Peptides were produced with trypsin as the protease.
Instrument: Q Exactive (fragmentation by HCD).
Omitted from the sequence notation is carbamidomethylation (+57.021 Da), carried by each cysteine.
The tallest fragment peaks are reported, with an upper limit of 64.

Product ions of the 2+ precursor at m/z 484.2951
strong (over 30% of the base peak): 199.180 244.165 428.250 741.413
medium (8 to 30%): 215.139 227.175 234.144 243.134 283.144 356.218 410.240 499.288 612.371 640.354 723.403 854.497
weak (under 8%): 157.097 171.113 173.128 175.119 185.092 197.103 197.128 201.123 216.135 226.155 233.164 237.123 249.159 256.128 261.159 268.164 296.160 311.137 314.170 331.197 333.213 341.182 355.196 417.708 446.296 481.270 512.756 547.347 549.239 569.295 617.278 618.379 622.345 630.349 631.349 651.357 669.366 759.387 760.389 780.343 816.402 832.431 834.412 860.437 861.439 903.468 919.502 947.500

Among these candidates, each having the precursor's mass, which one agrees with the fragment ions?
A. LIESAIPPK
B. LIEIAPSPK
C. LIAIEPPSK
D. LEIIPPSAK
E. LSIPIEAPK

Select B (LIEIAPSPK). The b and y ion matches total 6 for A, 9 for B, 6 for C, 5 for D and 3 for E.

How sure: secure, 99%
Ion assignments:
  244.165 y2 +PK
  331.197 y3 +S
  428.250 y4 +P
  499.288 y5 +A
  612.371 y6 +I
  741.413 y7 +E
  854.497 y8 +I
  227.175 b2 +LI
  356.218 b3 +E
  226.155 y2-H2O
  314.170 y3-NH3
  410.240 y4-H2O
  723.403 y7-H2O
  199.180 a2
  157.097 internal-PS-CO
  185.092 internal-PS
  215.139 internal-IE-CO
  243.134 internal-IE
  256.128 internal-APS